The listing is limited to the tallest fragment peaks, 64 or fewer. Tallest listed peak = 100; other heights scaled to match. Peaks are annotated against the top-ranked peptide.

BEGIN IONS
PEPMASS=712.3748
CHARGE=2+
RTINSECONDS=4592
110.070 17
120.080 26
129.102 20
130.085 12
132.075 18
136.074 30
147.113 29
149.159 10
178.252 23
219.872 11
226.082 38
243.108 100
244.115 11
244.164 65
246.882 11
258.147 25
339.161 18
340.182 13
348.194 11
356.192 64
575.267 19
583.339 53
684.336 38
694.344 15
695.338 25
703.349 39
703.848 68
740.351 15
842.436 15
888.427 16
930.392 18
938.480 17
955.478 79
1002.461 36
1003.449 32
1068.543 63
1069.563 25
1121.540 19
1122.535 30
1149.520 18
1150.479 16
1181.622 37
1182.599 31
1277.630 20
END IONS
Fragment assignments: 147.113 y1, 244.164 y2, 583.339 y5, 955.478 y8, 1068.543 y9, 1181.622 y10, 243.108 b2, 356.192 b3, 1277.630 b11, 129.102 y1-H2O, 130.085 y1-NH3, 226.082 b2-NH3, 339.161 b3-NH3, 694.344 b6-H2O, 695.338 b6-NH3, 703.848 precursor-NH3^2
Candidate: NQLINEEPELPK
Probability: 0.99
PTMs: none
Precursor error: -0.3 ppm
Bond coverage: 6 of 11
Order taken from the database: N1-Q2, N5-E7, P8-L10

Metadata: The sample: organism: Saccharomyces cerevisiae. The sample was digested using trypsin. The method of fragmentation was HCD.